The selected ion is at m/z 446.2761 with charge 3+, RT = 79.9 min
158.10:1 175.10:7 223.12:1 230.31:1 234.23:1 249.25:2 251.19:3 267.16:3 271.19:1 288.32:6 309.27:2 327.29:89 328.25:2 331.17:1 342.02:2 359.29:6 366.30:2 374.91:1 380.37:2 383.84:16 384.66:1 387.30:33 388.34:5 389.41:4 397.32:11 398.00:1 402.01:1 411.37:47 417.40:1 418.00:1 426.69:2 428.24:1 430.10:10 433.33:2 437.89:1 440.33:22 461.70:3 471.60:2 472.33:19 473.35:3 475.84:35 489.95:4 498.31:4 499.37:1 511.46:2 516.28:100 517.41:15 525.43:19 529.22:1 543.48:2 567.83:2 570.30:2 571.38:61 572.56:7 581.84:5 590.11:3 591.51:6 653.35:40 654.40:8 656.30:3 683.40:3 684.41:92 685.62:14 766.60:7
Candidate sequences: {"(+229.16)-EIVLHEVIR": "confident, 99%"}
Modified residues: a TMT 6/10/11-plex tag on the N-terminus; Chemical formula: C58[13C]4H106N15[15N]O16; Calculated mass: 1335.8077 Da; Precursor mass error: -0.9 ppm; Matched intensity: 86%; Backbone bonds with an ion: 8 of 8; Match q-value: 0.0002; Protein: F-box domain-containing protein (PAPYR_3496, A0ABQ8UMQ5); Residues: 194-202; Species: Paratrimastix pyriformis; Observed mass: 1335.806 Da; Stretches of unproven order: none
Labelled peaks: 175.10 (y1) | 288.32 (y2) | 327.29 (y5(2+)) | 359.29 (b1) | 383.84 (y6(2+)) | 387.30 (y3) | 388.34 (y3+i) | 411.37 (b5(2+)) | 440.33 (p-H2O(3+)) | 472.33 (b2) | 473.35 (b2+i) | 475.84 (b6(2+)) | 489.95 (y8(2+)) | 498.31 (y4-H2O) | 499.37 (y4-H2O+i) | 516.28 (y4) | 517.41 (y4+i) | 525.43 (b7(2+)) | 571.38 (b3) | 572.56 (b3+i) | 581.84 (b8(2+)) | 653.35 (y5) | 654.40 (y5+i) | 684.41 (b4) | 766.60 (y6)

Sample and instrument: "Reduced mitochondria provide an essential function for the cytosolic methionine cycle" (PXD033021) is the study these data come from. Sample organism: Paratrimastix pyriformis. Sample conditions: material: cells; tmt channels: differential centrifugation subcellular fractions (LOPIT). Digestion of the proteins employed trypsin. Spectra were acquired by CID fragmentation; the instrument was Orbitrap Fusion. Fragment masses are of low resolution, good to about 0.5 m/z.